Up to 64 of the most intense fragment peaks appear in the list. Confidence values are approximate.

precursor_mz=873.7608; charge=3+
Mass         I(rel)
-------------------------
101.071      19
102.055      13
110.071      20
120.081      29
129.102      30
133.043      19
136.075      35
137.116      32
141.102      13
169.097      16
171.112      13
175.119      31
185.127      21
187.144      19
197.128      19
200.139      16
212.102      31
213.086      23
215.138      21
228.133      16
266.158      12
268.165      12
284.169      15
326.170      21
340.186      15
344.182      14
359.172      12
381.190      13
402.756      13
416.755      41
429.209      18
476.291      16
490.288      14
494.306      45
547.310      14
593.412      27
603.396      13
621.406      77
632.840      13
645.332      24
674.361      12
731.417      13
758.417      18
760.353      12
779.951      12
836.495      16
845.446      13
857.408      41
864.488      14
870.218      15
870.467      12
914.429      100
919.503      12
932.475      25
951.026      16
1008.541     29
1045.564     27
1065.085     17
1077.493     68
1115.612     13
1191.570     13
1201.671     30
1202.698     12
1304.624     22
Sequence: ITAQSIEELC[+57.0215]AVNLYGPDAQVD[+57.0215]R [0.35]
Neutral mass: 2618.261 Da
Peak labels:
- y8+, 914.429
- y9+, 1077.493
- y7+, 857.408
- Y immonium, 136.075
- y1+, 175.119
- y5+, 645.332
- y11+, 1304.624
- b2+, 215.138
- b2-H2O+, 197.128
- a2+, 187.144
- Q immonium, 101.071
- C(cam) immonium, 133.043
- y7++, 429.209
- E immonium, 102.055
- b3-H2O+, 268.165
- y6+, 760.353

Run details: Material from Homo sapiens was analysed. Conditions of this sample: strain: HEK293T; material: nuclear extract pull-down; extract: mononucleosome pull-down, in-gel digest; bait: H2AK119ub1 mononucleosome and unmodified H2A mononucleosome mixed. The digest was prepared with trypsin. Instrument: Q Exactive (fragmentation by HCD).